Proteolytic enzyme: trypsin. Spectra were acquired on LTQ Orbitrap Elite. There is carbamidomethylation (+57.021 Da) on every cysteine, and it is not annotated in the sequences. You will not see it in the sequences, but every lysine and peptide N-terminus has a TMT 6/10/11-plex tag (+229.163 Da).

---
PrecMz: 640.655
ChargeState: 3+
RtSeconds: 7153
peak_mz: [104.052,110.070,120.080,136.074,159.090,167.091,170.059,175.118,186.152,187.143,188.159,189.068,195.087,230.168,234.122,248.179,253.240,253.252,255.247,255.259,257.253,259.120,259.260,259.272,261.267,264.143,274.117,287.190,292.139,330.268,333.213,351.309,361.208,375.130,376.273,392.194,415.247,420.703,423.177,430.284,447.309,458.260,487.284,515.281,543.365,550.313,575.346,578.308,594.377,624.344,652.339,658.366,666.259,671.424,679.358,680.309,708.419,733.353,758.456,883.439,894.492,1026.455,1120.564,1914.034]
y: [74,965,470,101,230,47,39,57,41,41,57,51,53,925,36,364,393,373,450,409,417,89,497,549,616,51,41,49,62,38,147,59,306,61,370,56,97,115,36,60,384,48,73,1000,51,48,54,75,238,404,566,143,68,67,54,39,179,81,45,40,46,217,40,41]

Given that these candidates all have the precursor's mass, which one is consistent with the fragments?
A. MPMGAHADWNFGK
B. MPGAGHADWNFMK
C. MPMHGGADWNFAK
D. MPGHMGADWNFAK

D, namely MPGHMGADWNFAK.

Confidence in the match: 99%
Fragment ions: {"376.273": "y1+", "447.309": "y2+", "594.377": "y3+", "708.419": "y4+", "894.492": "y5+", "361.208": "b1+", "458.260": "b2+", "515.281": "b3+", "652.339": "b4+", "392.194": "b5++", "420.703": "b6++", "1026.455": "b8+", "430.284": "y2-NH3+", "333.213": "a1+", "487.284": "a3+", "624.344": "a4+", "167.091": "internal-GH-CO", "189.068": "internal-MG", "195.087": "internal-GH", "292.139": "internal-PGH", "375.130": "internal-MGAD", "423.177": "internal-PGHM", "104.052": "imm. M", "110.070": "imm. H", "120.080": "imm. F", "159.090": "imm. W", "230.168": "cleaved tag"}